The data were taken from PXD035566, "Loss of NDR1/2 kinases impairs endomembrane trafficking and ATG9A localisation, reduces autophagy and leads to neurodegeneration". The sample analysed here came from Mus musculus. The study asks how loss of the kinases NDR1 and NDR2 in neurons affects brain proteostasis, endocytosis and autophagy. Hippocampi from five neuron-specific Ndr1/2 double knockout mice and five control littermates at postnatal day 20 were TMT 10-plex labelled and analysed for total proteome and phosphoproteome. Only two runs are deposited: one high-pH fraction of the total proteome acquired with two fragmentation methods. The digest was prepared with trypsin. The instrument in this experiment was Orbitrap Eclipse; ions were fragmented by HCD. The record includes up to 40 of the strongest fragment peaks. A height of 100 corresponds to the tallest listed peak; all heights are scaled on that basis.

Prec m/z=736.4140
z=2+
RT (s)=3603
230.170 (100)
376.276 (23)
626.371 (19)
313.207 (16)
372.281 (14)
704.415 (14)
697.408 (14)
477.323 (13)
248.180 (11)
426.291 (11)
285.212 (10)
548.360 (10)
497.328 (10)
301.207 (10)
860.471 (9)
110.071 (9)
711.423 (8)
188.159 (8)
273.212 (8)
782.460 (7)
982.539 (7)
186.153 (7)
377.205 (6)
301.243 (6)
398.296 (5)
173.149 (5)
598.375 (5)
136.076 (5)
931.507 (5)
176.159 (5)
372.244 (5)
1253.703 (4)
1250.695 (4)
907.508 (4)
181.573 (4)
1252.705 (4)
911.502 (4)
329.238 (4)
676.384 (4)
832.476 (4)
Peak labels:
- 376.276: y1
- 477.323: y2
- 548.360: y3
- 711.423: y4
- 782.460: y5
- 911.502: y6
- 982.539: y7
- 377.205: b1
- 426.291: b2-CH4SO
- 497.328: b3-CH4SO
- 626.371: b4-CH4SO
- 697.408: b5-CH4SO
- 860.471: b6-CH4SO
- 931.507: b7-CH4SO
- 704.415: precursor-CH4SO²⁺
- 136.076: imm Y
- 230.170: cleaved tag
Call: (tmt)-M(ox)IAEAYATK(tmt)
Match confidence: almost certain
Alternatives: nothing close
PTMs: a TMT 6/10/11-plex tag on the N-terminus, oxidation on M1 and a TMT 6/10/11-plex tag on K9; Molecular formula: C60[13C]8H112N12[15N]2O19S; Theoretical neutral mass: 1470.8158 Da; Backbone bonds with an ion: 8 of 8; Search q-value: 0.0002; Precursor neutral mass: 1470.813 Da; Order not shown by the fragments: none